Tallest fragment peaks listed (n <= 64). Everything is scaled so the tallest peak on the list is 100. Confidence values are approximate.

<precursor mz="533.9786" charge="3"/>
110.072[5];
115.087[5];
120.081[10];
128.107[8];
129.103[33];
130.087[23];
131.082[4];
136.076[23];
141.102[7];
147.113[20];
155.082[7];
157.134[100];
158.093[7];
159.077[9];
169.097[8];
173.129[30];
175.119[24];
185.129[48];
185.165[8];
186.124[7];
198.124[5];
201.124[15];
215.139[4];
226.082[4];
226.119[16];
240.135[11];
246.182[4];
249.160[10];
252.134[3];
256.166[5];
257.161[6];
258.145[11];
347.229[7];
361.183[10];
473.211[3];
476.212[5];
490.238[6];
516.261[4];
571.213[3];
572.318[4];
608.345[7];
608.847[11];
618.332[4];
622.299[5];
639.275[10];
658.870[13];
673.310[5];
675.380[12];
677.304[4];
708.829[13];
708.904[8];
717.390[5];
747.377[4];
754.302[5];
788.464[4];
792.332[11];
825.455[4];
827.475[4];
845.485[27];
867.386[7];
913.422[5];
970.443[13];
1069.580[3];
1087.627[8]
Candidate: ALVTGAGK[+57.0215]GIGRDTVK
Confidence: moderate, 75%
Also possible: other [very weak, 25%]
Precursor neutral mass: 1598.914 Da
Fragment matches:
110.072[5] = ?;
115.087[5] = ?;
120.081[10] = ?;
128.107[8] = ?;
129.103[33] = y1-H2O+;
130.087[23] = y1-NH3+;
131.082[4] = ?;
136.076[23] = ?;
141.102[7] = ?;
147.113[20] = y1+;
155.082[7] = ?;
157.134[100] = a2+;
158.093[7] = ?;
159.077[9] = ?;
169.097[8] = ?;
173.129[30] = ?;
175.119[24] = ?;
185.129[48] = b2+;
185.165[8] = ?;
186.124[7] = ?;
198.124[5] = ?;
201.124[15] = ?;
215.139[4] = ?;
226.082[4] = ?;
226.119[16] = ?;
240.135[11] = int. VTG-H2O;
246.182[4] = y2+;
249.160[10] = ?;
252.134[3] = ?;
256.166[5] = ?;
257.161[6] = ?;
258.145[11] = int. VTG;
347.229[7] = y3+;
361.183[10] = ?;
473.211[3] = ?;
476.212[5] = ?;
490.238[6] = ?;
516.261[4] = ?;
571.213[3] = ?;
572.318[4] = ?;
608.345[7] = y12++;
608.847[11] = ?;
618.332[4] = ?;
622.299[5] = ?;
639.275[10] = ?;
658.870[13] = y13++;
673.310[5] = ?;
675.380[12] = y6+;
677.304[4] = ?;
708.829[13] = ?;
708.904[8] = ?;
717.390[5] = ?;
747.377[4] = ?;
754.302[5] = ?;
788.464[4] = y7+;
792.332[11] = ?;
825.455[4] = ?;
827.475[4] = y8-H2O+;
845.485[27] = y8+;
867.386[7] = ?;
913.422[5] = ?;
970.443[13] = ?;
1069.580[3] = ?;
1087.627[8] = y10+

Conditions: Sampled organism(s): Mus musculus. Sample conditions: strain: C57BL/6J; material: isolated lung alveolar type 2 cells; genotype: Sftpc I73T knock-in (I73T/CreERT). Protein digestion was performed with trypsin. Which instrument and fragmentation? Q Exactive HF and HCD.